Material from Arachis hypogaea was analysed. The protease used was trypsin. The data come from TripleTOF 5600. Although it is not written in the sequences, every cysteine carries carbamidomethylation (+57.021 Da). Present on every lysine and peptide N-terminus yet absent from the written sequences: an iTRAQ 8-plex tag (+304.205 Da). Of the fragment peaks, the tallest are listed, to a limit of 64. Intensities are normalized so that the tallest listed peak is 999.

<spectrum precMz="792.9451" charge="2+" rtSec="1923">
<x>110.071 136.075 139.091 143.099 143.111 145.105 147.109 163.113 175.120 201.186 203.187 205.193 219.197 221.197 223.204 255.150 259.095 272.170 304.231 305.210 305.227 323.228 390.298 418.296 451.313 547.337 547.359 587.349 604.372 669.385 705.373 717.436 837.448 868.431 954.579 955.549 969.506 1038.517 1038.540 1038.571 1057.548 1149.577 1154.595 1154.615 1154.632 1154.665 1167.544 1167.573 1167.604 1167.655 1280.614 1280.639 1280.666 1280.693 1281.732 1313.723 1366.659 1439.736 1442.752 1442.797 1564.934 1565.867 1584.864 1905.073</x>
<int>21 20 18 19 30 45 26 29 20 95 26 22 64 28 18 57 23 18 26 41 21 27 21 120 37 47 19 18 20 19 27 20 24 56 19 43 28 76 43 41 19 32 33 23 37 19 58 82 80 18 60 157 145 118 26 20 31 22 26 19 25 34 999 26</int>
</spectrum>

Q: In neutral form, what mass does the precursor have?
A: Applying (m/z − 1.00728) × 2 yields 1583.876 Da.

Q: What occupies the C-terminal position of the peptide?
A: That is arginine (R).

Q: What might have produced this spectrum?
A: LEGIYTFGQPR
Estimated probability: 99%

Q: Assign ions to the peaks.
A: 136.08 -> Y immonium, 175.12 -> y1, 272.17 -> y2, 305.21 -> tag ion, 390.30 -> a1, 418.30 -> b1, 547.34 -> b2, 604.37 -> b3, 705.37 -> y6, 717.44 -> b4, 868.43 -> y7, 1038.54 -> y9, 1149.58 -> y10-H2O, 1167.57 -> y10, 1167.66 -> b8-H2O, 1313.72 -> b9, 1584.86 -> precursor

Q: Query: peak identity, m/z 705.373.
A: m/z 705.373 is identified as y6, representing the last 6 residues (TFGQPR), charge 1+.

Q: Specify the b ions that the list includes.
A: b1, b2, b3, b4 and b9.